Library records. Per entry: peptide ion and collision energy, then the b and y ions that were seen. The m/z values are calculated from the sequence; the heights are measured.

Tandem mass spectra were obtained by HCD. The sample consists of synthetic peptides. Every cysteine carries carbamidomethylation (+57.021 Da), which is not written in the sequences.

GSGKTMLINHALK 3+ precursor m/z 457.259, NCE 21
145.0608 116 [b2]; 147.1128 254 [y1];
234.6501 26 [y4²⁺]; 260.1969 36 [y2];
291.6715 165 [y5²⁺]; 330.1772 39 [b4];
331.2340 120 [y3]; 338.1783 40 [b7²⁺];
348.2136 282 [y6²⁺]; 404.7556 86 [y7²⁺];
431.2249 48 [b5]; 468.2929 273 [y4];
520.2713 139 [b10²⁺]; 520.7997 264 [y9²⁺];
555.7899 338 [b11²⁺]; 562.2654 477 [b6];
582.3358 939 [y5]; 584.8472 35 [y10²⁺];
612.3319 608 [b12²⁺]; 613.3579 721 [y11²⁺];
675.3494 999 [b7]; 695.4199 499 [y6];
788.4335 131 [b8]; 808.5040 105 [y7];
902.4764 96 [b9]

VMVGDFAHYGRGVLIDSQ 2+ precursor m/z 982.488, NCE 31
147.0764 151 [y1]; 231.1162 686 [b2];
234.1084 162 [y2]; 502.2330 159 [b5];
645.8060 155 [b12²⁺]; 649.3014 191 [b6];
695.3403 452 [b13²⁺]; 751.8823 710 [b14²⁺];
808.4243 788 [b15²⁺]; 817.8997 246 [y15²⁺];
857.3975 426 [b8]; 865.9378 999 [b16²⁺];
867.4339 170 [y16²⁺]; 909.4538 201 [b17²⁺];
944.5160 593 [y9]; 1020.4608 153 [b9];
1107.5793 568 [y10]; 1244.6382 717 [y11];
1315.6753 159 [y12]

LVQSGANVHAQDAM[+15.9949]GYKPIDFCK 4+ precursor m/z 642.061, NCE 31
147.1128 230 [y1]; 213.1598 540 [b2];
307.1435 166 [y2]; 341.2183 207 [b3];
454.2119 329 [y3]; 569.2388 73 [y4];
632.6308 101 [y16³⁺]; 670.6451 150 [y17³⁺];
673.3176 204 [y11²⁺]; 694.3242 150 [y18³⁺];
713.3313 294 [y19³⁺]; 742.3420 999 [y20³⁺];
748.3516 157 [b15²⁺]; 785.0282 206 [y21³⁺];
830.3789 246 [y14²⁺]; 898.9084 389 [y15²⁺];
948.4426 101 [y16²⁺]; 1070.5339 103 [y8]

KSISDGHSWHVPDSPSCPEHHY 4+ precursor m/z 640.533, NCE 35
182.0812 741 [y1]; 216.1343 86 [b2];
319.1401 725 [y2]; 341.6508 346 [y5²⁺];
406.6985 48 [b8²⁺]; 421.6661 88 [y6²⁺];
456.1990 395 [y3]; 482.8969 65 [b13³⁺];
513.7086 163 [y8²⁺]; 531.2773 120 [b5];
544.2585 79 [b15³⁺]; 557.2245 85 [y9²⁺];
568.2676 542 [b10²⁺]; 585.2416 107 [y4];
617.8018 554 [b11²⁺]; 663.2644 113 [y11²⁺];
682.2944 999 [y5]; 723.8417 144 [b13²⁺];
725.3577 133 [b7]; 767.3577 279 [b14²⁺];
812.3897 86 [b8]; 842.3250 184 [y6];
859.4001 81 [b16²⁺]; 929.3571 208 [y7];
998.4690 72 [b9]; 1026.4098 181 [y8];
1113.4418 82 [y9]; 1135.5280 85 [b10];
1234.5963 222 [b11]; 1325.5215 59 [y11]

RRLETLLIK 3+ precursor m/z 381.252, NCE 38
147.1128 363 [y1]; 157.1084 58 [b2²⁺];
187.1441 37 [y3²⁺]; 213.6504 19 [b3²⁺];
260.1969 67 [y2]; 278.1717 417 [b4²⁺];
313.2095 17 [b2]; 328.6956 999 [b5²⁺];
373.2809 28 [y3]; 385.2376 865 [b6²⁺];
426.2935 16 [b3]; 441.7796 252 [b7²⁺];
486.3650 7 [y4]; 555.3362 20 [b4];
656.3839 98 [b5]; 769.4679 241 [b6];
882.5519 51 [b7]

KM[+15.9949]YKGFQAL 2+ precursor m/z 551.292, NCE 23
132.1019 67 [y1]; 203.1390 165 [y2];
276.1376 142 [b2]; 331.1976 64 [y3];
439.2010 70 [b3]; 450.2258 298 [b7²⁺];
485.7444 999 [b8²⁺]; 487.2442 31 [y8²⁺];
567.2960 112 [b4]; 663.3824 69 [y6];
771.3858 139 [b6]; 826.4457 254 [y7];
899.4444 158 [b7]; 970.4815 40 [b8];
973.4811 623 [y8]

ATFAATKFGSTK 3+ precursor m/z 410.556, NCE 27
147.1128 306 [y1]; 173.0921 241 [b2];
248.1605 29 [y2]; 320.1605 62 [b3];
334.1923 51 [y6²⁺]; 335.1925 28 [y3];
384.7162 101 [y7²⁺]; 391.1976 54 [b4];
392.2140 109 [y4]; 420.2347 394 [y8²⁺];
455.7533 819 [y9²⁺]; 462.2347 201 [b5];
529.2875 999 [y10²⁺]; 539.2824 312 [y5];
579.8113 383 [y11²⁺]; 667.3774 203 [y6];
768.4250 250 [y7]; 839.4622 396 [y8];
910.4993 239 [y9]

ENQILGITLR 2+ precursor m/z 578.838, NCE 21
175.1190 37 [y1]; 244.0928 68 [b2];
288.2030 47 [y2]; 336.7238 6 [y6²⁺];
372.1514 224 [b3]; 389.2507 399 [y3];
393.2658 5 [y7²⁺]; 457.2951 79 [y8²⁺];
485.2354 208 [b4]; 502.3347 86 [y4];
514.3166 27 [y9²⁺]; 559.3562 999 [y5];
598.3195 128 [b5]; 655.3409 22 [b6];
672.4403 788 [y6]; 768.4250 37 [b7];
785.5244 242 [y7]; 869.4727 5 [b8];
913.5829 96 [y8]; 982.5568 3 [b9]

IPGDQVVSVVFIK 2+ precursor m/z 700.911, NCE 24
147.1128 39 [y1]; 211.1441 36 [b2];
260.1969 35 [y2]; 268.1656 7 [b3];
383.1925 34 [b4]; 407.2653 42 [y3];
506.3337 19 [y4]; 509.8184 1 [y9²⁺];
511.2511 18 [b5]; 567.3319 1 [y10²⁺];
595.8426 1 [y11²⁺]; 605.4021 8 [y5];
610.3195 28 [b6]; 644.3690 999 [y12²⁺];
692.4341 43 [y6]; 709.3879 20 [b7];
791.5026 68 [y7]; 796.4199 4 [b8];
890.5710 29 [y8]; 895.4883 14 [b9];
994.5568 35 [b10]; 1018.6295 23 [y9];
1133.6565 10 [y10]; 1141.6252 30 [b11];
1190.6780 58 [y11]; 1254.7092 10 [b12];
1287.7307 14 [y12]

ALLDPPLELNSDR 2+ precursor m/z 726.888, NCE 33
175.1190 57 [y1]; 185.1284 255 [b2];
290.1459 4 [y2]; 298.2125 41 [b3];
377.1779 12 [y3]; 413.2395 50 [b4];
423.7194 3 [y7²⁺]; 472.2458 118 [y8²⁺];
491.2209 25 [y4]; 510.2922 11 [b5];
520.7722 999 [y9²⁺]; 578.2856 7 [y10²⁺];
604.3049 54 [y5]; 607.3450 3 [b6];
634.8277 2 [y11²⁺]; 720.4291 4 [b7];
733.3475 56 [y6]; 846.4316 41 [y7];
943.4843 193 [y8]; 1040.5371 600 [y9];
1155.5641 84 [y10]; 1268.6481 22 [y11]